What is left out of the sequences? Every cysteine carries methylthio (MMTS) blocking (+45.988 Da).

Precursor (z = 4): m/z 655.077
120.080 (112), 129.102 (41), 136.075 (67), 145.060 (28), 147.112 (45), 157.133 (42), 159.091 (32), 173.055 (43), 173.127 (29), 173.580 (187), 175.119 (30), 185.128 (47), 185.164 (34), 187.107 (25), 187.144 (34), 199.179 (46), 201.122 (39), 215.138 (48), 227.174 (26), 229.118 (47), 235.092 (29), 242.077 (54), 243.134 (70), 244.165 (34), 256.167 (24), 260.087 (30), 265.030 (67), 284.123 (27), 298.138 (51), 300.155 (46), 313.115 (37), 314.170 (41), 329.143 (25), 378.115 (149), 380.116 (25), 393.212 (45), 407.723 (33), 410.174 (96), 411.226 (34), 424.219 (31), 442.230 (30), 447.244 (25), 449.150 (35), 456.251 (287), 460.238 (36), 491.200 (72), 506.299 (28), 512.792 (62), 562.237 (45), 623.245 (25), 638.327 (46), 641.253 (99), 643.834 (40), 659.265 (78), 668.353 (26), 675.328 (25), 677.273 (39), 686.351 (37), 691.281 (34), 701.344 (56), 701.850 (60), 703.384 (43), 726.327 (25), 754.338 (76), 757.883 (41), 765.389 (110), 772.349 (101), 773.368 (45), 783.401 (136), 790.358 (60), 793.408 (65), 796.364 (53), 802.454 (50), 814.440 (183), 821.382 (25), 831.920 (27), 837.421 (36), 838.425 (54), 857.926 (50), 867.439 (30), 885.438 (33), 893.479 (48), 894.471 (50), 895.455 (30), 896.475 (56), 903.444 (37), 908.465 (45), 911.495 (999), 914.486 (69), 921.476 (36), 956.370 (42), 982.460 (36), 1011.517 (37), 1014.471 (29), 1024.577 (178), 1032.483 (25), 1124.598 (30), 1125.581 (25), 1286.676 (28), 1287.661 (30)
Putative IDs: {"DGSASGTTLLEALDCILPPTRPTDK": "secure"}
Modifications: only the fixed ones; From protein: Elongation factor 1-alpha 1 (Eef1a1, P10126); Protein positions: 220-244; Precursor neutral mass: 2616.279 Da
What each peak is:
129.102,y1-H2O
145.060,a2
147.112,y1
157.133,int AL-CO
173.055,b2
185.128,int AL
187.144,int TL-CO
199.179,int LL-CO
201.122,int LD-CO
215.138,int TL
227.174,int LL
229.118,int LD
242.077,b3-H2O
243.134,int LE
260.087,b3
265.030,int DC
300.155,y5-NH3^2
313.115,b4-H2O
314.170,int LEA
378.115,int LDC
407.723,y7^2
442.230,y4-H2O
447.244,y8-H2O^2
449.150,int ALDC
456.251,y8^2
460.238,y4
491.200,int LDCI
512.792,y9^2
643.834,y11^2
659.265,b8-H2O
677.273,b8
701.344,y12^2
701.850,y12^2+i
757.883,y13^2
772.349,b9-H2O
790.358,b9
793.408,y14^2
814.440,y7
857.926,y15^2
885.438,b10-H2O
893.479,y8-H2O
894.471,y8-NH3
903.444,b10
911.495,y8
1014.471,b11-H2O
1024.577,y9
1032.483,b11

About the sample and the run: Sample from Mus musculus. Sample conditions: material: lacrimal gland; strain: BALB/c; health: healthy control; time: 38 weeks of age; extract: urea lysate, S-Trap tryptic digest. The digesting enzyme was trypsin. MS instrument: Orbitrap Fusion ETD | fragmentation: HCD.